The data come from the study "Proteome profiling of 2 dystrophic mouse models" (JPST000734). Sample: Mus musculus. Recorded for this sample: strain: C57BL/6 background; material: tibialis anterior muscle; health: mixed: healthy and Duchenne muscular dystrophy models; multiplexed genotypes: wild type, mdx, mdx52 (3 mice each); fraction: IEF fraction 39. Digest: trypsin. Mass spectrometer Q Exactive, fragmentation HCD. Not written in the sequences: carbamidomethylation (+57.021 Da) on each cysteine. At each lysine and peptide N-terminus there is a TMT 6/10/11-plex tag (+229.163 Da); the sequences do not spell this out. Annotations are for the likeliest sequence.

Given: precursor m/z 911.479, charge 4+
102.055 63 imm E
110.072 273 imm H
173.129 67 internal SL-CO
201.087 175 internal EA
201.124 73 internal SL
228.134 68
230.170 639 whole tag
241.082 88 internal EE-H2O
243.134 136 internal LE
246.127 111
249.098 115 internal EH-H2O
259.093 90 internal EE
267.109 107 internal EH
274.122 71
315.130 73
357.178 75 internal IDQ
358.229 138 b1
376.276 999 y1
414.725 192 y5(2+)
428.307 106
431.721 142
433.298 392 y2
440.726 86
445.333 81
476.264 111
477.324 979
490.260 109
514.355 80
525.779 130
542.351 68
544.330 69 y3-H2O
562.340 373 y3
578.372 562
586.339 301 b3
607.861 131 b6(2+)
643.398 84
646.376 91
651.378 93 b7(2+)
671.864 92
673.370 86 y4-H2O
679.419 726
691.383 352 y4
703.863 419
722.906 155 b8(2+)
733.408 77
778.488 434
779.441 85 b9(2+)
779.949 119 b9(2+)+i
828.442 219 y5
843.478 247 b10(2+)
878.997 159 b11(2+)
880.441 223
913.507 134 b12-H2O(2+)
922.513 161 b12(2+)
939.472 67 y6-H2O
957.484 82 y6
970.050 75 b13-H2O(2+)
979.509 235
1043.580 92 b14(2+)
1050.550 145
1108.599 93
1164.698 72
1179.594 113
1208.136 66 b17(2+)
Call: QIDQE(+14.02)KSE(+14.02)LQASLEEAEASLEHEEGK (prob. 85%); else anything else (prob. 15%)
Modified residues: methylation on E5 and methylation on E8
Bonds covered: 17 of 25
Organism: Mus musculus
Precursor neutral mass: 3641.887 Da